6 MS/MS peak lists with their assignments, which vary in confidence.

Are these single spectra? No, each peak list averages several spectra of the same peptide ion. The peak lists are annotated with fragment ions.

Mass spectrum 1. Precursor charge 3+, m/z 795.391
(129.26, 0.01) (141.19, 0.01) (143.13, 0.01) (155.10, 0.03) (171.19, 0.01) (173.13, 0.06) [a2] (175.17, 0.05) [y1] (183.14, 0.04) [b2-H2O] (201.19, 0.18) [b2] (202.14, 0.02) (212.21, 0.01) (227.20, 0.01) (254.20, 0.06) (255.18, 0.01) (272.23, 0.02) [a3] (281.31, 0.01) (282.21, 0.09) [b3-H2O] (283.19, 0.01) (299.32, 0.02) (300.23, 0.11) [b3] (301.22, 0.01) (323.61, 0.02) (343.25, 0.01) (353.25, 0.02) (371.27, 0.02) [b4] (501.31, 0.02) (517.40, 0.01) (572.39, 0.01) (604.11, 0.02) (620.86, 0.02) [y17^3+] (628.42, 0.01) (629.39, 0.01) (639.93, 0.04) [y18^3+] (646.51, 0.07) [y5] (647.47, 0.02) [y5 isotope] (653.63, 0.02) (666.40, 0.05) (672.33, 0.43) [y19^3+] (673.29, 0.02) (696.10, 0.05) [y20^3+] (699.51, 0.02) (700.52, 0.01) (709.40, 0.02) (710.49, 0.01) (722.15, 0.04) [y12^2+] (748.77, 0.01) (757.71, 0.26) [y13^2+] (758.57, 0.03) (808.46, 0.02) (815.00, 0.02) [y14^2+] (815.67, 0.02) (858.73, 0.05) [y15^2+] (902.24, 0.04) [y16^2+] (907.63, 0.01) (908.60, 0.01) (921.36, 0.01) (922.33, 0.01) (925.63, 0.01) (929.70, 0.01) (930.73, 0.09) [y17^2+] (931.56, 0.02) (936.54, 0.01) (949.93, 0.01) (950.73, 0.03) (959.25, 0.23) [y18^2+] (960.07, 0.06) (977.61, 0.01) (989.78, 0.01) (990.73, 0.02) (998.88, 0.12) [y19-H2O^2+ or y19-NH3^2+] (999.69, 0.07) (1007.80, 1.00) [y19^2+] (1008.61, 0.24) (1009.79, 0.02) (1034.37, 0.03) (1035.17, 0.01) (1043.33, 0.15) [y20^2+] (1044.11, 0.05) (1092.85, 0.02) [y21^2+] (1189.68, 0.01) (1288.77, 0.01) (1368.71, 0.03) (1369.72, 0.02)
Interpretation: EAVAPGGSSDAHVQAFVDEVSRR
Assignment confidence: 99%
Not ruled out: none found

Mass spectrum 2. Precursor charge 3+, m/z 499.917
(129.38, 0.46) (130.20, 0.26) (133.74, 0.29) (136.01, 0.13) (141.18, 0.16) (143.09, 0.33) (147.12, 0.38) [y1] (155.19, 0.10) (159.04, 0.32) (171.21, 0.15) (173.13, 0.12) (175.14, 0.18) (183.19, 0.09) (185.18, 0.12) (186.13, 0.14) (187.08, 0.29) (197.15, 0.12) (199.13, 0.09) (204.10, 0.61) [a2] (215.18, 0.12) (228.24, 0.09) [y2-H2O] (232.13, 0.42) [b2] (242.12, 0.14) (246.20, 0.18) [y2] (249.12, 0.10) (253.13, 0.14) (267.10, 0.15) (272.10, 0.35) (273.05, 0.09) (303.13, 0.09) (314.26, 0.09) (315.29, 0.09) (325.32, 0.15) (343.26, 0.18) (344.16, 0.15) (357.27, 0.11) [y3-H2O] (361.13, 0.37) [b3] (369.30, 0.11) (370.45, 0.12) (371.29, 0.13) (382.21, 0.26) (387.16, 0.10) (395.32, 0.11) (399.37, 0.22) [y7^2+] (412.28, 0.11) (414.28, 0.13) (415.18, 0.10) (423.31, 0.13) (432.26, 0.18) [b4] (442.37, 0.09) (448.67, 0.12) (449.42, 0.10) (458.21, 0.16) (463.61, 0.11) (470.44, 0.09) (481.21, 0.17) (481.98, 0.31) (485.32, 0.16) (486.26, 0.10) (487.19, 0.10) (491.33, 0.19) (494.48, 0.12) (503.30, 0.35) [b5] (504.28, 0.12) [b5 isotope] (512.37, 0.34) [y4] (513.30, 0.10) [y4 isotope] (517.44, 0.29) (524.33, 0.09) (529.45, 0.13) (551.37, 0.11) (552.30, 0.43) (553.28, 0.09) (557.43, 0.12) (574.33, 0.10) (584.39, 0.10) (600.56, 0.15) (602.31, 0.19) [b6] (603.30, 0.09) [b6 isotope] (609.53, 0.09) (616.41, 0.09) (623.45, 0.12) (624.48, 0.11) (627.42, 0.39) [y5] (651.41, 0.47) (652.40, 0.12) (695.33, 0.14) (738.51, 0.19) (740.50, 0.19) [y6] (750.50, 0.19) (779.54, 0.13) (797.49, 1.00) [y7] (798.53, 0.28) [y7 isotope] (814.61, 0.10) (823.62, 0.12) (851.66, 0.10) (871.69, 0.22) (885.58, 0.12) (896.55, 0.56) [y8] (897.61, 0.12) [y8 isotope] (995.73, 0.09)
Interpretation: C[Carbamidomethyl]AEAAVVGIDHEVK
Assignment confidence: 99%
Not ruled out: none found

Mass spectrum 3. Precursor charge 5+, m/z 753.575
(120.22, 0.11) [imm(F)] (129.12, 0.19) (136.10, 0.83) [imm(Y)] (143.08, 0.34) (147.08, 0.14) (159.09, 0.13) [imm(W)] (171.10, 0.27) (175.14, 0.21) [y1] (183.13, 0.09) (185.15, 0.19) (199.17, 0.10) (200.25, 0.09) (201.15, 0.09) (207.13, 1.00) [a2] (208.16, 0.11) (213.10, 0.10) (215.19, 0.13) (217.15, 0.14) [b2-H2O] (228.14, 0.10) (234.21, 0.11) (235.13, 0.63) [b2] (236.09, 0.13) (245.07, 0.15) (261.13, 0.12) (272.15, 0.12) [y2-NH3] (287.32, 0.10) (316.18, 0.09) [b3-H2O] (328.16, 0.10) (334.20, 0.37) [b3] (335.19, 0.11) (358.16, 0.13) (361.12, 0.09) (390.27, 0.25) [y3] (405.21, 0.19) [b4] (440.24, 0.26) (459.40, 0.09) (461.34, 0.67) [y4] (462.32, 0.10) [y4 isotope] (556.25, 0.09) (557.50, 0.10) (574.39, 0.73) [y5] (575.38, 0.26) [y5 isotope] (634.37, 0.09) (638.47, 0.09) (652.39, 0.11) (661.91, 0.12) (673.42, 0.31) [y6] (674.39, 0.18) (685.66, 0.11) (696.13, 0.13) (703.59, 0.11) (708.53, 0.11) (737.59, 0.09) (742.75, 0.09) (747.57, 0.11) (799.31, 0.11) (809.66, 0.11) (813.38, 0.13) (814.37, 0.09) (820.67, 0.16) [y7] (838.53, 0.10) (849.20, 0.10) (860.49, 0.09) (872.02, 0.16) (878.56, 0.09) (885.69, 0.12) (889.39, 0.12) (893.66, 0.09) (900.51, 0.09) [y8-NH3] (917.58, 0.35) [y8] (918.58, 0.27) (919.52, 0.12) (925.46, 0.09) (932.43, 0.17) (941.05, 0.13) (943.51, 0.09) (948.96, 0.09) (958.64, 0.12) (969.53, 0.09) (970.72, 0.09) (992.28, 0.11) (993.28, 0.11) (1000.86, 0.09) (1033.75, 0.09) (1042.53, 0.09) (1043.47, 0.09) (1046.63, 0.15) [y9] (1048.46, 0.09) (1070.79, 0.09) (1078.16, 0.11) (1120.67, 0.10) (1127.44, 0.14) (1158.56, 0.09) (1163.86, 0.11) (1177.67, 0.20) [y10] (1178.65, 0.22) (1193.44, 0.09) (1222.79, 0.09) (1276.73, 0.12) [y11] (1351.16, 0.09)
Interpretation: AYVAVNDSGWHQLVSHWLN[Deamidated]THAVMEPFVIATNR
Assignment confidence: 60%
Not ruled out: AYVAVN[Deamidated]DSGWHQLVSHWLNTHAVMEPFVIATNR (confidence 20%); AYVAVNDSGWHQ[Deamidated]LVSHWLNTHAVMEPFVIATNR (confidence 15%)
The fragments leave the site open.

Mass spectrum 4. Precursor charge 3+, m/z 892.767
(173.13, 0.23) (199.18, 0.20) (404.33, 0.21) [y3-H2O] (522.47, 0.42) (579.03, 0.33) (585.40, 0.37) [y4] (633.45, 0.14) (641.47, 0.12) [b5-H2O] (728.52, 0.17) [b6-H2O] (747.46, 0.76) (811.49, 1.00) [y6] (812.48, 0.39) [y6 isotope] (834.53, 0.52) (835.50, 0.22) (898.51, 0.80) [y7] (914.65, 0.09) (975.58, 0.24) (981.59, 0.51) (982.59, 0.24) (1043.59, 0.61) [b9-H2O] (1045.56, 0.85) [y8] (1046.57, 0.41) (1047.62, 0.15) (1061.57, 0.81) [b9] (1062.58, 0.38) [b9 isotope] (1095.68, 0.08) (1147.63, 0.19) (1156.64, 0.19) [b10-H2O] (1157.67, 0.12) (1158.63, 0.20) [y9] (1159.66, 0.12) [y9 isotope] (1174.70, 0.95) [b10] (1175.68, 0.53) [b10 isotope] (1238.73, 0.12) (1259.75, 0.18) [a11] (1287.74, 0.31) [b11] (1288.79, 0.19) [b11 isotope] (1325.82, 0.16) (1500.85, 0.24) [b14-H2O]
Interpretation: EFRPESIDSILSGSLFSPEYQM[Oxidation]K
Assignment confidence: 90%
Not ruled out: none found

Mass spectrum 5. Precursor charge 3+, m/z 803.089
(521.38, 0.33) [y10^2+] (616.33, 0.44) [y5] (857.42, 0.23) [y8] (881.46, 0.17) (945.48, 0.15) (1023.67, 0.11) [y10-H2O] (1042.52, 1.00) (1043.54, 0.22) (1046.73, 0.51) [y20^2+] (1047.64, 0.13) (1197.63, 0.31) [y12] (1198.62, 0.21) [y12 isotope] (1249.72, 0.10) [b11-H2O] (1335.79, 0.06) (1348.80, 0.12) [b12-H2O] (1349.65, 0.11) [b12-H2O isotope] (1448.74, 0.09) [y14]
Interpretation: EWGLFQVVNHGVPSAAVAELQR
Assignment confidence: 90%
Not ruled out: none found

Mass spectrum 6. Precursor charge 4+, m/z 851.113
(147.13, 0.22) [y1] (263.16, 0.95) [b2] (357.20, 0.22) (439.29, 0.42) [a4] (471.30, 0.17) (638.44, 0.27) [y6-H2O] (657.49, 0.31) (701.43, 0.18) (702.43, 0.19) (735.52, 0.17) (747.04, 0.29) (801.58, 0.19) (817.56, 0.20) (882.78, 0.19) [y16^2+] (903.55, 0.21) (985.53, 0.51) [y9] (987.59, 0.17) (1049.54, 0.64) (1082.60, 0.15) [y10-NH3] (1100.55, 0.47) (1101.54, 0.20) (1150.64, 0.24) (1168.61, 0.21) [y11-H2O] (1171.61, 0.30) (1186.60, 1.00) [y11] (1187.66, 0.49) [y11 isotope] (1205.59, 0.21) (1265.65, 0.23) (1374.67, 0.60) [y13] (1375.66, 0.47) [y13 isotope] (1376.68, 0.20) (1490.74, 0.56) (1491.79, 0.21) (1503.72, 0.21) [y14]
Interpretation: DFGFVTFDTHDNAVAC[Carbamidomethyl]TEGMSNSEIGEGEHK
Assignment confidence: 60%
Not ruled out: none found

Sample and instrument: Organism(s): Zea mays. Ion dissociation was performed by HCD. The fragment scans are low resolution (about ±0.5 m/z).